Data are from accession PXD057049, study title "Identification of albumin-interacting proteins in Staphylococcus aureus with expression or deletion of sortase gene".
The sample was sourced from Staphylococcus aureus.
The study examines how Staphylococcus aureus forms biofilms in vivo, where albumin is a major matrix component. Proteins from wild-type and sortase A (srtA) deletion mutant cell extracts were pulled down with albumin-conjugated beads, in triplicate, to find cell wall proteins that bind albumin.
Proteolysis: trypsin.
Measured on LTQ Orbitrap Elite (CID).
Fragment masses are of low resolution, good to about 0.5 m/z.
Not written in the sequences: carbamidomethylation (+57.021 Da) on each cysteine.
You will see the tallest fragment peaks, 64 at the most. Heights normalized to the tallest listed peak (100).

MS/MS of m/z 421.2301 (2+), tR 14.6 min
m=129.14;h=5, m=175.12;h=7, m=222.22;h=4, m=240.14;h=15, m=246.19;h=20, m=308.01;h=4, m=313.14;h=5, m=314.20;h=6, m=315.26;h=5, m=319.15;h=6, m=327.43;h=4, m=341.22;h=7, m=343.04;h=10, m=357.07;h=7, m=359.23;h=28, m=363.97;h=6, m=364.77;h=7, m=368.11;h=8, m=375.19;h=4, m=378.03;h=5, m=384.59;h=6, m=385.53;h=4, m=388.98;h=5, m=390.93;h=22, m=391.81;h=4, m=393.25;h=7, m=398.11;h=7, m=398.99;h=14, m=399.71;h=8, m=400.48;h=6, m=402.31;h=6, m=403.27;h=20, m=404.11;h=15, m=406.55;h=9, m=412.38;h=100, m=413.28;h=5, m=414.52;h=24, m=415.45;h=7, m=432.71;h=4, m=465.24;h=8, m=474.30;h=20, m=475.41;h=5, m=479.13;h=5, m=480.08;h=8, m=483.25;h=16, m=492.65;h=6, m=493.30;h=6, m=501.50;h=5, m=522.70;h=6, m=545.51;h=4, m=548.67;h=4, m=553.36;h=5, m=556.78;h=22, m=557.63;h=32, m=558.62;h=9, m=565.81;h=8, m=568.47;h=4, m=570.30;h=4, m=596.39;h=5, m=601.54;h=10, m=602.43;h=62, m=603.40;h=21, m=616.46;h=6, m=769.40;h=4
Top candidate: [Gln->pyro-Glu]-QKGADIAR, probability 0.99
Elemental formula: C35H60N12O12 | Theoretical neutral mass: 840.4454 Da | Share of listed intensity explained: 45% | Bonds covered: 5 of 7 | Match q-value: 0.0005 | Measured neutral mass: 840.446 Da
Peak assignments: prec-H2O++ at 412.38, y6 at 602.43, y3 at 359.23, y6 M+1 at 603.40, y4 at 474.30, y2 at 246.19, b5 at 483.25, b2 at 240.14, b5-H2O at 465.24, b4 at 368.11, y3-H2O at 341.22, y1 at 175.12, y4 M+1 at 475.41, b6 at 596.39, b2-H2O at 222.22